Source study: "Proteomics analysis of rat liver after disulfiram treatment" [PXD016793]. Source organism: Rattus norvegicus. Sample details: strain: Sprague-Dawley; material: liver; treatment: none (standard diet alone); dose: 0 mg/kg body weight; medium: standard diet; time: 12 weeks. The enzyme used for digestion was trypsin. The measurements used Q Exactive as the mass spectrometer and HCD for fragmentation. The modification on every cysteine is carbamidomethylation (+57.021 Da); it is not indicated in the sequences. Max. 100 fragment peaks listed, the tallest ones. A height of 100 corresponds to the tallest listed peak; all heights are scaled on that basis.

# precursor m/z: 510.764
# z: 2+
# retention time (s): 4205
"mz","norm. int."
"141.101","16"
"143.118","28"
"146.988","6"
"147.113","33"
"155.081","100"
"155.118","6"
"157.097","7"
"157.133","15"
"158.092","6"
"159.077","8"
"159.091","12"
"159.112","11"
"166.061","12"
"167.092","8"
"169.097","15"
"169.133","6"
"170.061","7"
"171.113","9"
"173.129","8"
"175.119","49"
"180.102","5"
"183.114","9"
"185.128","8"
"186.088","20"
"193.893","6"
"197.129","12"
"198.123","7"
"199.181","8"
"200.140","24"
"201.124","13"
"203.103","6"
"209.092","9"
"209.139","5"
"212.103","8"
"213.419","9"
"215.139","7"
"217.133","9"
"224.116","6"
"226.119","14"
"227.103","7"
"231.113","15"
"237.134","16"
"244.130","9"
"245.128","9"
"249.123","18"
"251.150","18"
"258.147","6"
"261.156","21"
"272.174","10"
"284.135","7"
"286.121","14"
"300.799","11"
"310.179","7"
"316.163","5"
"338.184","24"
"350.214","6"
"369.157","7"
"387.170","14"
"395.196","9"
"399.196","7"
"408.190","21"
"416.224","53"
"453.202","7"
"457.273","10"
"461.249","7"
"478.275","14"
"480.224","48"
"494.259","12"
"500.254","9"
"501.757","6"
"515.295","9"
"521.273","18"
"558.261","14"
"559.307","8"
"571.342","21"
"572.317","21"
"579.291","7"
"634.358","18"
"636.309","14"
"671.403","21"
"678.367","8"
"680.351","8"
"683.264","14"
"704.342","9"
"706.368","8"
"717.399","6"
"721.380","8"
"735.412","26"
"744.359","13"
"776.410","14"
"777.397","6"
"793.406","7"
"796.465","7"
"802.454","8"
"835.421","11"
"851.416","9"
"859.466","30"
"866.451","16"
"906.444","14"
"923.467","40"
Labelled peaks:
* 147.113 = y1
* 155.081 = b2
* 244.130 = y2-NH3
* 261.156 = y2
* 286.121 = b3
* 369.157 = b4-H2O
* 387.170 = b4
* 408.190 = y3
* 457.273 = y4-CH4SO
* 500.254 = b5
* 501.757 = p-H2O(2+)
* 521.273 = y4
* 634.358 = y5
* 671.403 = y6-CH4SO
* 717.399 = y6-H2O
* 735.412 = y6
* 802.454 = y7-CH4SO
* 859.466 = y8-CH4SO
* 866.451 = y7
* 906.444 = y8-NH3
* 923.467 = y8
Sequence: PGMTLLM(ox)NK (0.99)
Mods: oxidation on M7
Elemental formula: C43H77N11O13S2
Cleavages seen: 8 of 8
Taxon: Rattus norvegicus
Measured neutral mass: 1019.513 Da
Residues the ladder does not order: none